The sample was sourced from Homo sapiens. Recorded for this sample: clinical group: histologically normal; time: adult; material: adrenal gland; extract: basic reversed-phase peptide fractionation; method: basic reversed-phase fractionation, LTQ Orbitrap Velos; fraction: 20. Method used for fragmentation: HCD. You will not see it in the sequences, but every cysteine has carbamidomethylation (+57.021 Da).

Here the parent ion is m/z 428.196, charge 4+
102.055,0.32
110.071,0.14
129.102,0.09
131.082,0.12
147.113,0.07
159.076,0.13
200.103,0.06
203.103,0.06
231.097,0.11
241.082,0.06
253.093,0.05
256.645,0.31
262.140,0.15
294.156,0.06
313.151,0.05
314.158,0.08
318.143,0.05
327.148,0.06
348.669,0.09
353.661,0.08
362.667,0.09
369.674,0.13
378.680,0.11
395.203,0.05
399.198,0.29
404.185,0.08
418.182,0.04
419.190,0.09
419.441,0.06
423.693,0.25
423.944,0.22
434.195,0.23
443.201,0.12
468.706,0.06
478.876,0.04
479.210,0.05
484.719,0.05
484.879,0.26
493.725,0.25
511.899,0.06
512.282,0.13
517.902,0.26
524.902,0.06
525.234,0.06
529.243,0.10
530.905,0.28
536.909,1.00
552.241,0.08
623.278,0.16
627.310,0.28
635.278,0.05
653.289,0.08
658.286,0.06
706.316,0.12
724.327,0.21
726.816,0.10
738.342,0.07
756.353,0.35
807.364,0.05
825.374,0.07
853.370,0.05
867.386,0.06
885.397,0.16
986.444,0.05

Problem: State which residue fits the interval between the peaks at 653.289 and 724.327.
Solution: The separation is 71.038, consistent with alanine (A) at residue mass 71.037.

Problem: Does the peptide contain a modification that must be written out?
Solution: None to report.

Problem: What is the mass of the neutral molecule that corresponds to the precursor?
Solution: Multiplying (m/z − 1.00728) by 4 gives a neutral mass of 1708.755 Da.

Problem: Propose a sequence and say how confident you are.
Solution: TGVHEEATEEDIHDK - 99%

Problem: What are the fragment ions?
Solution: 102.055 imm(E), 110.071 imm(H), 129.102 y(1)-H2O, 131.082 a(2), 147.113 y(1), 159.076 b(2), 200.103 y(3)++, 203.103 int. TE-CO, 231.097 int. TE, 253.093 int. HD, 256.645 y(4)++, 262.140 y(2), 294.156 int. GVH, 314.158 y(5)++, 318.143 b(6)-H2O++, 327.148 b(6)++, 353.661 b(7)-H2O++, 362.667 b(7)++, 369.674 y(6)-H2O++, 378.680 y(6)++, 395.203 b(4), 399.198 y(3), 404.185 b(8)-H2O++, 423.693 precursor-H2O++++, 423.944 precursor-NH3++++, 434.195 y(7)-H2O++, 443.201 y(7)++, 468.706 b(9)-H2O++, 484.719 y(8)-H2O++, 484.879 y(12)+++, 493.725 y(8)++, 512.282 y(4), 517.902 y(13)+++, 529.243 y(9)++, 536.909 y(14)+++, 627.310 y(5), 635.278 b(6)-H2O, 653.289 b(6), 658.286 y(11)++, 706.316 b(7)-H2O, 724.327 b(7), 726.816 y(12)++, 738.342 y(6)-H2O, 756.353 y(6), 807.364 b(8)-H2O, 825.374 b(8), 867.386 y(7)-H2O, 885.397 y(7), 986.444 y(8)

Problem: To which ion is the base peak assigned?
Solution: Ion: y(14)+++. m/z: 536.909. Corresponds to the last 14 residues (GVHEEATEEDIHDK), charge 3+.

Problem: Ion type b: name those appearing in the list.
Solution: b2, b4, b6, b7 and b8.

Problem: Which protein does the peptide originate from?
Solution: RNA-binding protein 8A (RBM8A, Q9Y5S9), residues 78 to 92.